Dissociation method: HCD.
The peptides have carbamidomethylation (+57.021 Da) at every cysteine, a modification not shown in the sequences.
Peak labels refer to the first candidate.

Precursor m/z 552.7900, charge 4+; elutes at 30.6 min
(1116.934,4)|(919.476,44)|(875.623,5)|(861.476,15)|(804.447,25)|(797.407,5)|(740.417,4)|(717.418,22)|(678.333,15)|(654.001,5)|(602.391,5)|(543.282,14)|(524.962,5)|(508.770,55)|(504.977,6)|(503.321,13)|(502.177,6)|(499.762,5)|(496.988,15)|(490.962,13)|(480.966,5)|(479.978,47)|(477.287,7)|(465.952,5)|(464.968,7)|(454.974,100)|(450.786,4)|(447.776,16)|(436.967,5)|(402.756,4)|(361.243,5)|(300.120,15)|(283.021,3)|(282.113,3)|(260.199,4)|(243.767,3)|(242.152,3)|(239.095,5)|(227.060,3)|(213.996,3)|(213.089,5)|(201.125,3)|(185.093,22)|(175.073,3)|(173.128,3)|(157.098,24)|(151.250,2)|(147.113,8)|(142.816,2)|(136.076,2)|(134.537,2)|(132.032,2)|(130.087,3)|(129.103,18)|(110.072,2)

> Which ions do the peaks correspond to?
y1 +K = 147.113 | y2 +L = 260.199 | y3 +T = 361.243 | y5 +AA = 503.321 | y6 +V = 602.391 | y7 +D = 717.418 | y8 +S = 804.447 | y9 +D = 919.476 | y10²⁺ +P = 508.770 | y1-H2O = 129.103 | y1-NH3 = 130.087 | y10-H2O²⁺ = 499.762 | y11-H2O²⁺ = 543.282 | internal-VAA = 242.152 | internal-SPD = 300.120 | Y immonium = 136.076

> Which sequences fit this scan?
{"DRLYDWKKSPDSDVAATLK": 0.99}

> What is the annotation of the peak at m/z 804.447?
m/z 804.447 is identified as y8, representing the last 8 residues (SDVAATLK), charge 1+.

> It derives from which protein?
Eukaryotic translation initiation factor 5B (EIF5B, O60841), residues 759 to 777.

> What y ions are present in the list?
y1, y2, y3, y5, y6, y7, y8, y9 and y10.

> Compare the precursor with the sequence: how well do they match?
Using the theoretical m/z of 552.7878, one obtains an error of +3.9 ppm.